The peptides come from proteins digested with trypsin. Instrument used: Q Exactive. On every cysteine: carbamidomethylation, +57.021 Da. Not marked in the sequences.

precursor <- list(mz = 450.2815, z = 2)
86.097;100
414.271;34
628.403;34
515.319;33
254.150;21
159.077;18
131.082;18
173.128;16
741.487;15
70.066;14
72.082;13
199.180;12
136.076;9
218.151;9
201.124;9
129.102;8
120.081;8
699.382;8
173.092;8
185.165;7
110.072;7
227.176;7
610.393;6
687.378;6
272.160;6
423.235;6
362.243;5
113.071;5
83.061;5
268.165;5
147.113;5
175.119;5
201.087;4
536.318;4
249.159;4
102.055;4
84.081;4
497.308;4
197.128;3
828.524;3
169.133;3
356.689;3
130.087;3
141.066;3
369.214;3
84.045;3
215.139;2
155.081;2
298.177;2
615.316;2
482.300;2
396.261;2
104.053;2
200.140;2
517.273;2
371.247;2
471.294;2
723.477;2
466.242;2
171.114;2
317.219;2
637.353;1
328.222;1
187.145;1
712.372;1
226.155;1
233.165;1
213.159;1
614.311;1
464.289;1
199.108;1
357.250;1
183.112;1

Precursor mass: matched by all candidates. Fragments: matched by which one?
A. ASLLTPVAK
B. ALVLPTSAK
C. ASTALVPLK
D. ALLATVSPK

A, which is ASLLTPVAK. Matched b and y ions: 11 for A, 3 for B, 6 for C and 2 for D.

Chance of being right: 0.99
Interpreted peaks:
70.066 immonium P
72.082 immonium V
84.081 immonium K-NH3
86.097 immonium L/I
129.102 y1-H2O+
130.087 y1-NH3+
131.082 a2+
141.066 b2-H2O+
147.113 y1+
159.077 b2+
169.133 internal PV-CO
171.114 internal VA
187.145 internal LT-CO
197.128 internal PV
199.108 internal TP
199.180 internal LL-CO
200.140 y2-H2O+
201.124 y2-NH3+
215.139 internal LT
218.151 y2+
227.176 internal LL
249.159 y5-H2O++
254.150 b3-H2O+
268.165 internal PVA
272.160 b3+
298.177 internal TPV
317.219 y3+
328.222 internal LLT
362.243 y7-H2O++
369.214 internal TPVA
371.247 y7++
396.261 y4-H2O+
414.271 y4+
497.308 y5-H2O+
515.319 y5+
610.393 y6-H2O+
628.403 y6+
723.477 y7-H2O+
741.487 y7+
828.524 y8+